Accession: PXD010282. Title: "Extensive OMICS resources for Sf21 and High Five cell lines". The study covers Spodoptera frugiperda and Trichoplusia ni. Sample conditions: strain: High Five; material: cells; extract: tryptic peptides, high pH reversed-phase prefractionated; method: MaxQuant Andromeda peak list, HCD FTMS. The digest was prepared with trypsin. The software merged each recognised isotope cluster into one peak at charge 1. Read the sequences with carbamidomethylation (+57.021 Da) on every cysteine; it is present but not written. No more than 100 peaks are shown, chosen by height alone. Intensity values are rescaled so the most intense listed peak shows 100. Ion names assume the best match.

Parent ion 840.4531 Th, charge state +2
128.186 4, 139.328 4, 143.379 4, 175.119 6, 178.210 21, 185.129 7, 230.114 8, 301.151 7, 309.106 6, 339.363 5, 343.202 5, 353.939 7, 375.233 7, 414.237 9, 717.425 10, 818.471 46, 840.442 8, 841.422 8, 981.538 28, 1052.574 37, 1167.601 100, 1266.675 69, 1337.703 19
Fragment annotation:
175.119 y1
185.129 b2
230.114 internal ASA
301.151 internal ASAA
343.202 b4
375.233 y3
414.237 b5
717.425 y7
818.471 y8
981.538 y9
1052.574 y10
1167.601 y11
1266.675 y12
1337.703 y13
Candidate sequences:
  LASAAVDAYTTAAVLSR (99%)
Modifications: none
Chemical formula: C73H122N20O25
Monoisotopic mass: 1678.8890 Da
Precursor error: +1.6 ppm
Intensity explained: 84%
Cleavages seen: 10 of 16
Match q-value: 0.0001
Source protein: Very long-chain specific acyl-CoA dehydrogenase, mitochondrial (LOC113500974, A0A7E5WBC8)
Taxon: Trichoplusia ni
Precursor neutral mass: 1678.892 Da
Order taken from the database: L1-A2, S3-A4, T11-V14, L15-S16